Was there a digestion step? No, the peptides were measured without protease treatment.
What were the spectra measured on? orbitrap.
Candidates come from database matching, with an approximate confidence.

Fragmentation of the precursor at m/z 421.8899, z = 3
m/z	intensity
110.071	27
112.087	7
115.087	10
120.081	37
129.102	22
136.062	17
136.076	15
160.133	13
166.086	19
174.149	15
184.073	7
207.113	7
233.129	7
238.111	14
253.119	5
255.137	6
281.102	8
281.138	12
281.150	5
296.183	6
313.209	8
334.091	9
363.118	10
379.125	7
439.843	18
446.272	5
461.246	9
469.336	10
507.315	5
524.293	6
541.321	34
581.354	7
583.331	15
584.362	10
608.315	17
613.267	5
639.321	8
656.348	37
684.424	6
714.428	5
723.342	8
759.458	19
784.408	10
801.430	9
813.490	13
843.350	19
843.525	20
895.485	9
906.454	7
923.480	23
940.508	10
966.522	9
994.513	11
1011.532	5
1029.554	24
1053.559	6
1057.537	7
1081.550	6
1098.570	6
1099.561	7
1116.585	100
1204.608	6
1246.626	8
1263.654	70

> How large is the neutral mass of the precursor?
(m/z − 1.00728) × 3 = 1262.648 Da.

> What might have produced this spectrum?
RRLDDQRASF
Match confidence: confident

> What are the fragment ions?
ion	m/z
imm(R-NH3)	112.087
imm(F)	120.081
y1	166.086
y2	253.119
b2-NH3	296.183
b2	313.209
b4-NH3	524.293
b4	541.321
y5	608.315
b5-NH3	639.321
b5	656.348
y6	723.342
b6	784.408
b7-NH3	923.480
b7	940.508
b8-NH3	994.513
b9-NH3	1081.550
b9	1098.570
p	1263.654

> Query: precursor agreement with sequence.
The error is -0.1 ppm relative to the theoretical m/z of 421.8899.

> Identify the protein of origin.
G-protein-signaling modulator 2 (GPSM2, P81274), residues 557 to 566.